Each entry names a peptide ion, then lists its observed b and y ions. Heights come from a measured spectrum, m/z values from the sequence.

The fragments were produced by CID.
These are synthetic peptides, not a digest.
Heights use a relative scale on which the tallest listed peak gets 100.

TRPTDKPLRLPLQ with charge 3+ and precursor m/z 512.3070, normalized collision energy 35
147.076 <2> [y1] 258.156 <4> [b2] 350.193 <1> [b6++] 357.213 <3> [y3] 398.719 <3> [b7++]
418.771 <25> [y7++] 456.257 <3> [b4] 470.297 <3> [y4] 482.819 <8> [y8++] 533.312 <4> [b9++]
571.283 <25> [b5] 589.854 <9> [b10++] 626.398 <3> [y5] 638.380 <2> [b11++] 639.382 <5> [y11++]
694.922 <100> [b12++] 699.378 <20> [b6] 739.482 <4> [y6] 836.535 <16> [y7]

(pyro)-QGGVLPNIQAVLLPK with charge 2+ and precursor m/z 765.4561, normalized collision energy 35
244.166 <10> [y2] 325.151 <29> [b4] 357.250 <12> [y3] 438.235 <33> [b5] 470.334 <8> [y4]
546.842 <14> [y10++] 569.402 <3> [y5] 603.384 <35> [y11++] 640.439 <4> [y6] 649.330 <2> [b7]
652.919 <18> [y12++] 709.940 <1> [y14++] 881.582 <3> [y8] 890.473 <1> [b9] 961.510 <3> [b10]
995.625 <2> [y9] 1060.579 <8> [b11] 1092.678 <100> [y10] 1173.663 <15> [b12] 1205.762 <2> [y11]
1286.747 <17> [b13] 1304.830 <1> [y12]

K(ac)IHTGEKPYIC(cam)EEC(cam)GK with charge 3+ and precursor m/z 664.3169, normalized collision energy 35
204.134 <1> [y2] 261.655 <2> [b4++] 284.197 <7> [b2] 354.687 <1> [b6++] 364.165 <9> [y3]
391.644 <2> [y6++] 418.735 <4> [b7++] 421.256 <11> [b3] 448.186 <2> [y7++] 467.261 <4> [b8++]
493.208 <8> [y4] 522.303 <8> [b4] 529.718 <1> [y8++] 548.793 <10> [b9++] 578.244 <48> [y9++]
579.325 <12> [b5] 605.335 <15> [b10++] 622.250 <10> [y5] 642.292 <11> [y10++] 685.350 <2> [b11++]
706.813 <2> [y11++] 708.367 <18> [b6] 735.324 <19> [y12++] 749.872 <10> [b12++] 782.281 <37> [y6]
785.847 <42> [y13++] 814.393 <10> [b13++] 836.462 <29> [b7] 854.377 <100> [y14++] 894.408 <4> [b14++]
895.365 <26> [y7] 910.919 <4> [y15++] 922.919 <8> [b15++] 933.515 <1> [b8] 1058.428 <8> [y8]
1096.579 <2> [b9] 1155.481 <17> [y9] 1209.663 <2> [b10]

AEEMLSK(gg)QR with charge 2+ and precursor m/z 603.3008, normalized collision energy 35
175.119 <3> [y1] 201.087 <12> [b2] 303.178 <20> [y2] 316.677 <1> [y4++] 330.130 <20> [b3]
373.219 <2> [y5++] 438.740 <5> [y6++] 461.170 <15> [b4] 503.261 <27> [y7++] 545.315 <31> [y3]
567.782 <5> [y8++] 574.254 <29> [b5] 632.347 <100> [y4] 661.286 <7> [b6] 745.432 <44> [y5]
876.472 <21> [y6] 903.424 <11> [b7] 1005.515 <11> [y7] 1031.483 <8> [b8]

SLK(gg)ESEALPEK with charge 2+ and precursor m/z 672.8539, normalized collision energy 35
276.155 <2> [y2] 373.208 <81> [y3] 443.261 <26> [b3] 486.292 <15> [y4] 486.753 <3> [b8++]
557.329 <10> [y5] 572.304 <8> [b4] 572.796 <100> [y9++] 629.338 <3> [y10++] 659.336 <4> [b5]
686.372 <5> [y6] 773.404 <28> [y7] 788.378 <5> [b6] 859.416 <9> [b7] 902.447 <43> [y8]
972.500 <74> [b8] 1069.552 <1> [b9] 1144.584 <7> [y9] 1198.595 <5> [b10]

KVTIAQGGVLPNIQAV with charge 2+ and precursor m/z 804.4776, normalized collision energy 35
317.182 <4> [y3] 430.266 <2> [y4] 442.302 <3> [b4] 513.340 <3> [b5] 544.309 <1> [y5]
589.848 <5> [b12++] 641.398 <69> [b6] 646.390 <9> [b13++] 698.420 <4> [b7] 710.420 <23> [b14++]
745.938 <34> [b15++] 754.446 <35> [y7] 755.441 <13> [b8] 853.514 <2> [y8] 854.509 <35> [b9]
910.536 <2> [y9] 967.557 <100> [y10] 1064.646 <1> [b11] 1095.616 <4> [y11] 1166.653 <6> [y12]
1178.689 <5> [b12] 1279.737 <1> [y13] 1291.773 <22> [b13] 1380.785 <2> [y14]

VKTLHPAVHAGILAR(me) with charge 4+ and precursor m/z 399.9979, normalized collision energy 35
187.132 <3> [y3++] 189.135 <3> [y1] 228.171 <6> [b2] 243.674 <3> [y4++] 260.172 <10> [y2]
272.184 <1> [y5++] 290.184 <11> [b5++] 307.703 <7> [y6++] 328.531 <10> [b9+++] 329.218 <1> [b3]
340.210 <77> [y10+++] 352.210 <11> [b10+++] 371.217 <14> [b11+++] 373.256 <26> [y3] 374.229 <4> [b7++]
376.232 <3> [y7++] 385.896 <17> [y11+++] 408.912 <2> [b12+++] 423.763 <4> [b8++] 425.767 <3> [y8++]
442.302 <4> [b4] 446.607 <3> [b13+++] 457.274 <100> [y13+++] 461.285 <3> [y9++] 470.286 <2> [b14+++]
486.340 <8> [y4] 492.293 <23> [b9++] 499.972 <43> [y14+++] 509.811 <41> [y10++] 527.811 <2> [b10++]
543.361 <15> [y5] 556.322 <10> [b11++] 578.341 <3> [y11++] 579.361 <16> [b5] 612.864 <4> [b12++]
614.398 <6> [y6] 685.407 <2> [y13++]

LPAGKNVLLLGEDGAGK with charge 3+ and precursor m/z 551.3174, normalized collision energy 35
204.134 <3> [y2] 211.144 <1> [b2] 275.171 <1> [y3] 288.635 <1> [y6++] 332.193 <4> [y4]
340.708 <4> [b7++] 373.688 <16> [y8++] 397.250 <8> [b8++] 430.230 <11> [y9++] 447.220 <7> [y5]
453.792 <35> [b9++] 467.298 <2> [b5] 486.772 <5> [y10++] 510.334 <61> [b10++] 536.306 <10> [y11++]
538.845 <29> [b11++] 576.262 <17> [y6] 581.341 <3> [b6] 593.327 <2> [y12++] 603.366 <5> [b12++]
633.284 <100> [y7] 657.375 <3> [y13++] 660.880 <10> [b13++] 680.409 <9> [b7] 689.390 <6> [b14++]
721.404 <3> [y15++] 724.909 <18> [b15++] 746.368 <25> [y8] 753.420 <11> [b16++] 769.930 <4> [y16++]
793.493 <7> [b8] 859.452 <11> [y9] 906.577 <11> [b9] 972.536 <1> [y10]